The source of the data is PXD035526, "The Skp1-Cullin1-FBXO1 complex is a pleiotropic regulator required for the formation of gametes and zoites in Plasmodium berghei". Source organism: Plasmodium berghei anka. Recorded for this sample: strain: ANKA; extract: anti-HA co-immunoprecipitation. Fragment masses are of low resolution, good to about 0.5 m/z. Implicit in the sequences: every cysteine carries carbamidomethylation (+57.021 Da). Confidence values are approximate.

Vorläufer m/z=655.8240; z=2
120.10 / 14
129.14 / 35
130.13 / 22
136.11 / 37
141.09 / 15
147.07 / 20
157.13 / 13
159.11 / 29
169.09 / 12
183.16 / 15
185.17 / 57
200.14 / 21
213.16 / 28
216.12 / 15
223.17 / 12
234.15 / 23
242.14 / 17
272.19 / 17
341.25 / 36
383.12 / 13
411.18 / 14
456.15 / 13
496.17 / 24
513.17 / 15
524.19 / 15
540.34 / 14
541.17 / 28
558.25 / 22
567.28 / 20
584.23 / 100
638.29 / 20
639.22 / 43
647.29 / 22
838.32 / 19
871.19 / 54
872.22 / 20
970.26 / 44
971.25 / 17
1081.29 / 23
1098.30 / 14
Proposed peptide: VLQVSQCFDSK (99%)
PTMs: only the fixed ones; Theoretical neutral mass: 1309.6336 Da; Matched intensity: 45%; Bonds covered: 6 of 10; Neutral mass: 1309.633 Da
Labelled peaks: 147.07 [y1+], 234.15 [y2+], 496.17 [y4+], 871.19 [y7+], 970.26 [y8+], 213.16 [b2+], 341.25 [b3+], 129.14 [y1-H2O+], 216.12 [y2-H2O+], 639.22 [y5-NH3+], 638.29 [b6-NH3+], 185.17 [a2+], 120.10 [imm(F)], 872.22 [y7+ isotope], 971.25 [y8+ isotope]